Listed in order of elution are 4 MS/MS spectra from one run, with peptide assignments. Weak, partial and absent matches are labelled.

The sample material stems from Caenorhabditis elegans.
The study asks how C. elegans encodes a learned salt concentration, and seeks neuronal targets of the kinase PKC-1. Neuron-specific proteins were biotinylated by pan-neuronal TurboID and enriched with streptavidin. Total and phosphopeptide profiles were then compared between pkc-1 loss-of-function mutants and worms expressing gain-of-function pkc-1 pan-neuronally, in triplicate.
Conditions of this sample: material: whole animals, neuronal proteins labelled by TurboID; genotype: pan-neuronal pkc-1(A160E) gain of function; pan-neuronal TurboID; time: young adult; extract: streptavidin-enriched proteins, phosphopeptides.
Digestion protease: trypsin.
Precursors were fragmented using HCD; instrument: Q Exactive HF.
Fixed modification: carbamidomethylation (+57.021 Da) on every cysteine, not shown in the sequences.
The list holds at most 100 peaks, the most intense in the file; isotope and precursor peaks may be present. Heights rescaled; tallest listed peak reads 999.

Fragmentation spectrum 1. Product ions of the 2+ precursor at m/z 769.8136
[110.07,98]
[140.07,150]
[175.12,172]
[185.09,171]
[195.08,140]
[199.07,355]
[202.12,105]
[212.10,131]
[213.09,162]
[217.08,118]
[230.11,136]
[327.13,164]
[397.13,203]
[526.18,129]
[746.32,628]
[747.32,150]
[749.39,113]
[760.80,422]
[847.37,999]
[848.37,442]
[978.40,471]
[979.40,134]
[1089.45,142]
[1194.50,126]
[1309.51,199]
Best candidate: QTDSEMTGY[Phospho]VATR
Confidence: moderate, 80%
Next best: QTDSEMTGYVAT[Phospho]R, very low, 15%
These differ only in where the modification sits.
Protein: Mitogen-activated protein kinase pmk-1 (pmk-1, Q17446); Protein's organism: Caenorhabditis elegans
Fragment matches under the best match:
- y1, 175.12
- internal-TD-H2O, 199.07
- a2, 202.12
- b2-H2O, 212.10
- b2-NH3, 213.09
- internal-TD, 217.08
- b2, 230.11
- b3-H2O, 327.13
- y6, 746.32
- y6 isotope, 747.32
- parent-H2O 2+, 760.80
- y7, 847.37
- y8, 978.40
- y8 isotope, 979.40
- y9-H2O, 1089.45
- y10, 1194.50
- y11, 1309.51

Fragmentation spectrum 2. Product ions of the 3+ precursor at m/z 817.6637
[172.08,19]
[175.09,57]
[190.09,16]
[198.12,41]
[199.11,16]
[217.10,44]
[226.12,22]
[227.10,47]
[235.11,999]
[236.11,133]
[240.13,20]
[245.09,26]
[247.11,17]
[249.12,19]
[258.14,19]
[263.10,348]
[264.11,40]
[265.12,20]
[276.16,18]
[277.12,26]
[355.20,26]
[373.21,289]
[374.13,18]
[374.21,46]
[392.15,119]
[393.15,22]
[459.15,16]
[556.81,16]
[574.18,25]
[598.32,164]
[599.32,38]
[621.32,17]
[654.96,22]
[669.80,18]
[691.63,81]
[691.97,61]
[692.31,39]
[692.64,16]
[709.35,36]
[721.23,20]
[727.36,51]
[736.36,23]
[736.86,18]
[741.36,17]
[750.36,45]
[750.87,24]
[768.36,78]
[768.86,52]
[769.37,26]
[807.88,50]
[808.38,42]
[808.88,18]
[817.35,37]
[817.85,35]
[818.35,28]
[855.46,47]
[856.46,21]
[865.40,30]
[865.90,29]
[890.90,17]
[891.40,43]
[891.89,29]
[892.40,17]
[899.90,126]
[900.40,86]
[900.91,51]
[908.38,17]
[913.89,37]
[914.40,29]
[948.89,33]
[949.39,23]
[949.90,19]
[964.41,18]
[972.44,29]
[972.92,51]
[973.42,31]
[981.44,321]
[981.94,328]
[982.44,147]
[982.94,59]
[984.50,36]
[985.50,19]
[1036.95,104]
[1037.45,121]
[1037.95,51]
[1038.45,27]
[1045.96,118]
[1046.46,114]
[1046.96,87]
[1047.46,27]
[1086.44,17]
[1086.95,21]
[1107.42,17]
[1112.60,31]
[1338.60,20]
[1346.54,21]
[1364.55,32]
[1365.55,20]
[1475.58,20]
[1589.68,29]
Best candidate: DFEYS[Phospho]DDEEEKEKEPQPEK
Confidence: very high, 99%
Chemical formula: C101H148N23O46P; Calculated mass: 2449.9686 Da; Backbone bonds with an ion: 14 of 18; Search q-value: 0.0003; Protein: CID domain-containing protein (nrd-1, O01864); Protein's organism: Caenorhabditis elegans
Fragment matches:
- internal-PQ-CO, 198.12
- internal-EP-CO, 199.11
- internal-PQ, 226.12
- internal-EP, 227.10
- a2, 235.11
- a2 isotope, 236.11
- b2-H2O, 245.09
- internal-FE-CO, 249.12
- y2-H2O, 258.14
- b2, 263.10
- b2 isotope, 264.11
- y2, 276.16
- internal-FE, 277.12
- y3-H2O, 355.20
- y3, 373.21
- b3-H2O, 374.13
- y3 isotope, 374.21
- b3, 392.15
- b3 isotope, 393.15
- y9 2+, 556.81
- y5, 598.32
- y5 isotope, 599.32
- y10 2+, 621.32
- y6-H2O, 709.35
- y6, 727.36
- y12-H2O 2+, 741.36
- y12 2+, 750.36
- y12 2+ isotope, 750.87
- y13 2+, 807.88
- y13 2+ isotope, 808.38
- y13 2+ 2nd isotope, 808.88
- y7, 855.46
- y7 isotope, 856.46
- y14 2+, 865.40
- y14 2+ isotope, 865.90
- y15-H3PO4 2+, 899.90
- y15-H3PO4 2+ isotope, 900.40
- y15-H3PO4 2+ 2nd isotope, 900.91
- y15 2+, 948.89
- y15 2+ isotope, 949.39
- y15 2+ 2nd isotope, 949.90
- y16-H3PO4 2+, 981.44
- y16-H3PO4 2+ isotope, 981.94
- y16-H3PO4 2+ 2nd isotope, 982.44
- y16-H3PO4 2+ 3rd isotope, 982.94
- y8, 984.50
- y17-H3PO4 2+, 1045.96
- y17-H3PO4 2+ isotope, 1046.46
- y17-H3PO4 2+ 2nd isotope, 1046.96
- y17-H3PO4 2+ 3rd isotope, 1047.46
- y17-NH3 2+, 1086.44
- y17-NH3 2+ isotope, 1086.95
- y9, 1112.60

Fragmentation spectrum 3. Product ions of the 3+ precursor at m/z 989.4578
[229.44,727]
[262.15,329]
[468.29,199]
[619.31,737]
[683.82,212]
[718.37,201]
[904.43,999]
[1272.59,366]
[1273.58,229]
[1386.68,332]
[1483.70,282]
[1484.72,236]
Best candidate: VSQAAAHAQFGSTQVINS[Phospho]NAGEVVEESR
Confidence: low, 50%
Fragment matches:
- y2, 262.15
- y5, 619.31
- b14-H2O 2+, 683.82
- y6, 718.37
- y8, 904.43
- y12-H3PO4, 1272.59
- b15, 1483.70

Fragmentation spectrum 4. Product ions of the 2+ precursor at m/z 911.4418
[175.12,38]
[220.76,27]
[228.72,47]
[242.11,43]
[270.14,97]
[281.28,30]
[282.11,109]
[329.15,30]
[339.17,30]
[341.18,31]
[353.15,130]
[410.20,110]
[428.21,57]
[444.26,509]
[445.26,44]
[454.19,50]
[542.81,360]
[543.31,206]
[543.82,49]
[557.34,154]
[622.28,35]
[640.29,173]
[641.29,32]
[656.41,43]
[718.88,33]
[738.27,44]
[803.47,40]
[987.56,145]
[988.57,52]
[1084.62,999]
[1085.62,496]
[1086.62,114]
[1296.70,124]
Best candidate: VSTAS[Phospho]PDPPSFVLPTAR
Confidence: high, 95%
Chemical formula: C78H125N20O28P; Calculated mass: 1820.8710 Da; Backbone bonds with an ion: 8 of 16; Protein: Protein Phosphatase Four Regulatory subunit (ppfr-2, P91198); Protein's organism: Caenorhabditis elegans
Fragment matches:
- y1, 175.12
- b3-H2O, 270.14
- b4-H2O, 341.18
- b5-H3PO4, 428.21
- y4, 444.26
- y4 isotope, 445.26
- y10 2+, 542.81
- y10 2+ isotope, 543.31
- y5, 557.34
- b7-H3PO4, 640.29
- internal-PDPPSF, 641.29
- y6, 656.41
- y14-H3PO4 2+, 718.88
- b7, 738.27
- y7, 803.47
- y9, 987.56
- y10, 1084.62
- y10 isotope, 1085.62
- y10 2nd isotope, 1086.62
- y12, 1296.70